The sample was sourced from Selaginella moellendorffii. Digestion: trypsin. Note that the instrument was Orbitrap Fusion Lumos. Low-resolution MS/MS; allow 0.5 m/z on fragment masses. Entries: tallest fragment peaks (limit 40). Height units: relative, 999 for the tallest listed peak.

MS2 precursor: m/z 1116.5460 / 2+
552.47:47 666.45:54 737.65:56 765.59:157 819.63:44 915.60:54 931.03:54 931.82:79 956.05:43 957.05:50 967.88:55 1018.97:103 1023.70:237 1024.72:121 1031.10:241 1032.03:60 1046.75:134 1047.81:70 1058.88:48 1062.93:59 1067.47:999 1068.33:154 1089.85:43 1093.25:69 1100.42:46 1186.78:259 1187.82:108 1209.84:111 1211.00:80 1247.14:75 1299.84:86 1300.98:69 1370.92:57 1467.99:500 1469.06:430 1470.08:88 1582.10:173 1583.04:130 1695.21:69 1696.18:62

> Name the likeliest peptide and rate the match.
VPPEDLNPALYGFTEADLDR [99%]

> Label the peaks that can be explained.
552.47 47 ?
666.45 54 ?
737.65 56 a7
765.59 157 b7
819.63 44 y7
915.60 54 b9-H2O
931.03 54 ?
931.82 79 ?
956.05 43 ?
957.05 50 ?
967.88 55 ?
1018.97 103 y18++
1023.70 237 y9
1024.72 121 y9 iso1
1031.10 241 ?
1032.03 60 ?
1046.75 134 b10
1047.81 70 b10 iso1
1058.88 48 ?
1062.93 59 ?
1067.47 999 y19++
1068.33 154 ?
1089.85 43 ?
1093.25 69 ?
1100.42 46 ?
1186.78 259 y10
1187.82 108 y10 iso1
1209.84 111 b11
1211.00 80 b11 iso1
1247.14 75 ?
1299.84 86 y11
1300.98 69 y11 iso1
1370.92 57 y12
1467.99 500 y13
1469.06 430 y13 iso1
1470.08 88 ?
1582.10 173 y14
1583.04 130 y14 iso1
1695.21 69 ?
1696.18 62 ?

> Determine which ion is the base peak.
For m/z 1067.47, the assignment is y19++: the last 19 residues (PPEDLNPALYGFTEADLDR), charge 2+.

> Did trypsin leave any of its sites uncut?
None.